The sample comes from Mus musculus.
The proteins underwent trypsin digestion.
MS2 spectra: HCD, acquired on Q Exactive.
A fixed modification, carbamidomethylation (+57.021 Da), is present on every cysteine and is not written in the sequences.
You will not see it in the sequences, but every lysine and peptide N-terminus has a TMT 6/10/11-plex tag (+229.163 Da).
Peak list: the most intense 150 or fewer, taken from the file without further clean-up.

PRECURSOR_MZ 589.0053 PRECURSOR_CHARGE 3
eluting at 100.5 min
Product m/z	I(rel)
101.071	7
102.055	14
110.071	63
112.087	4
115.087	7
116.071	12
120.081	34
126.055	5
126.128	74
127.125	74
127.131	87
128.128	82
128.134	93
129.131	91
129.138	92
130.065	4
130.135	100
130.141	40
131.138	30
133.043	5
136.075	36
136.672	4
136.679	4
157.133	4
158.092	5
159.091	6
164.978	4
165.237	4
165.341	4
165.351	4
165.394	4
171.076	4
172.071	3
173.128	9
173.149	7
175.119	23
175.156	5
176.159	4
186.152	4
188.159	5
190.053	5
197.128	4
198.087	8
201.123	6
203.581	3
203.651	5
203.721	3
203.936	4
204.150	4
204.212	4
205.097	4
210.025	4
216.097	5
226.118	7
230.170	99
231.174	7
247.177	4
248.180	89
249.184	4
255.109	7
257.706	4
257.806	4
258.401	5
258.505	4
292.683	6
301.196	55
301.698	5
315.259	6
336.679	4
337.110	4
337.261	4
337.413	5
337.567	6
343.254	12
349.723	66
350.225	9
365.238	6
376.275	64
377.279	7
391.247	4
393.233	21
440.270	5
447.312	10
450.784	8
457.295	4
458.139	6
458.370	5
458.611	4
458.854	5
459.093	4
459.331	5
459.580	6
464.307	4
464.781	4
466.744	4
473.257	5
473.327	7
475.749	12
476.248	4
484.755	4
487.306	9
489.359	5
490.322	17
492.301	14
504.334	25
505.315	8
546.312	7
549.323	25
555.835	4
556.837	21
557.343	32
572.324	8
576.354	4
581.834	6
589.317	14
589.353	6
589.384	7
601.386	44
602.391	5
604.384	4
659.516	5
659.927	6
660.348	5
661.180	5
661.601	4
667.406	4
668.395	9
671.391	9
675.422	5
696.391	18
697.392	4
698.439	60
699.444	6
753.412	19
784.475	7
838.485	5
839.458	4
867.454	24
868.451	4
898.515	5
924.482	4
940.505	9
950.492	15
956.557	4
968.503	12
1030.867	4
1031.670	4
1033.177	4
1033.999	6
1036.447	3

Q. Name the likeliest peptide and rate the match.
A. YVGFGNTVPPQK, 0.99

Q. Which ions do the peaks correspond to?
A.
376.275  y1 +K
504.334  y2 +Q
601.386  y3 +P
301.196  y3 2+
698.439  y4 +P
349.723  y4 2+
393.233  b1 +Y
492.301  b2 +V
549.323  b3 +G
696.391  b4 +F
753.412  b5 +G
867.454  b6 +N
968.503  b7 +T
487.306  y2-NH3
292.683  y3-NH3 2+
950.492  b7-H2O
365.238  a1
464.307  a2
668.395  a4
839.458  a6
940.505  a7
172.071  GN internal
173.128  TV-CO internal
197.128  VP internal
198.087  NT-H2O internal
201.123  TV internal
205.097  GF internal
216.097  NT internal
226.118  PQ internal
101.071  Q immonium
120.081  F immonium
136.075  Y immonium
230.170  whole tag
126.128  tag reporter
127.125  tag reporter
127.131  tag reporter
128.128  tag reporter
128.134  tag reporter
129.131  tag reporter
129.138  tag reporter
130.135  tag reporter
130.141  tag reporter
131.138  tag reporter
231.174  whole tag isotope
301.698  y3 2+ isotope
350.225  y4 2+ isotope
377.279  y1 isotope
602.391  y3 isotope
697.392  b4 isotope
699.444  y4 isotope
868.451  b6 isotope

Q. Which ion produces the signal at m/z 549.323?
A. For m/z 549.323, the assignment is b3: the first 3 residues (YVG), charge 1+.

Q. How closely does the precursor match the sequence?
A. Theoretical m/z = 589.0065, thus error = -2.0 ppm.